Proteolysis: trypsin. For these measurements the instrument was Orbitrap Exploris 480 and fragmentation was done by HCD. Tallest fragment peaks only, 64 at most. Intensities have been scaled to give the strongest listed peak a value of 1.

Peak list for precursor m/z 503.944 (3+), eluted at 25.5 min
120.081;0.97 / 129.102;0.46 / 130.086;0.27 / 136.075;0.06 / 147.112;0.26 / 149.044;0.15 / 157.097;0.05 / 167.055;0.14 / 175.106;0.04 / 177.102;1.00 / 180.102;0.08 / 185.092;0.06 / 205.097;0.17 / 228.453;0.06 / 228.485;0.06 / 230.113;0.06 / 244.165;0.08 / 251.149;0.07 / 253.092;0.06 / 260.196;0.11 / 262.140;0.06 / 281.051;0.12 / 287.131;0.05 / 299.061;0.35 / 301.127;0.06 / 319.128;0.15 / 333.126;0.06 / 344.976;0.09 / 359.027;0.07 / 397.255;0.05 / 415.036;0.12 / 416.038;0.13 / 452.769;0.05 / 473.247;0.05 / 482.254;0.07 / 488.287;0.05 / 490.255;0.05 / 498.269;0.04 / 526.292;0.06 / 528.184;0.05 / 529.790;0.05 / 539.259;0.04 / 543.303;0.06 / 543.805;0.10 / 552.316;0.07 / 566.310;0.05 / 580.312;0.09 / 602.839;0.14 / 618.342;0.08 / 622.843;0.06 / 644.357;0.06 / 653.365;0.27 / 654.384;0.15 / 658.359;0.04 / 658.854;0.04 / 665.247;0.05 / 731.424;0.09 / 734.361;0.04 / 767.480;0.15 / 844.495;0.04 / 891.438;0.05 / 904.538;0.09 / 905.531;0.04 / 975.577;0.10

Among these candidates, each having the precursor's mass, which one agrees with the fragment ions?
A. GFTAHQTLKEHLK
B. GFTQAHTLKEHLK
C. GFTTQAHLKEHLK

GFTTQAHLKEHLK, choice C. Matched ions (b and y): 9 for A, 9 for B and 14 for C.

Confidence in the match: very strong, 99%
Ions assigned: 177.102 = a_2 | 120.081 = imm(F) | 129.102 = y_1-18 | 653.365 = y_11^2 | 130.086 = y_1-17 | 147.112 = y_1 | 205.097 = b_2 | 767.480 = y_6 | 654.384 = y_5 | 602.839 = y_10^2 | 260.196 = y_2 | 975.577 = y_8 | 543.805 = y_9-17^2 | 904.538 = y_7 | 552.316 = y_9^2 | 251.149 = int(HL) | 526.292 = y_4 | 644.357 = y_11-18^2 | 230.113 = int(TQ) | 452.769 = y_7^2 | 488.287 = y_8^2 | 397.255 = y_3 | 498.269 = precursor-17^3